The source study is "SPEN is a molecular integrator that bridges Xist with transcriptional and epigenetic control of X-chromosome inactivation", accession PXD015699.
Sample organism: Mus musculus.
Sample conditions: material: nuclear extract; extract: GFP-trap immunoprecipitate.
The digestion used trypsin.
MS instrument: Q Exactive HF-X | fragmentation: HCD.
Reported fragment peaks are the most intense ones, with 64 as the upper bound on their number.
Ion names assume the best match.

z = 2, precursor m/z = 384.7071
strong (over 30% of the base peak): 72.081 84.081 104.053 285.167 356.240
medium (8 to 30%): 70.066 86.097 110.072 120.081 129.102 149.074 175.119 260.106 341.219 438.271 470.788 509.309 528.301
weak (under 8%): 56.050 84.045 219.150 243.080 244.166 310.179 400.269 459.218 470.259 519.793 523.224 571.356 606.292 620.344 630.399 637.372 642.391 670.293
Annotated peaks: y2 (244.17), y3 (341.22), y4 (438.27), y5 (509.31), y6 (637.37), b2 (260.11), y1-H2O (129.10), y6-NH3 (620.34), b2-NH3 (243.08), imm(P) (70.07), imm(Q-NH3) (84.05), imm(K-NH3) (84.08), imm(M) (104.05)
Candidate peptides:
  MQAPPPK, probability 0.99
Mods: none
Elemental formula: C34H57N9O9S
Bonds covered: 5 of 6
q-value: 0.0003
Source protein: Protein PRRC2A (Prrc2a, Q7TSC1)
Residues: 879-885
Organism: Mus musculus
Measured neutral mass: 767.400 Da
Stretches of unproven order: P6-K7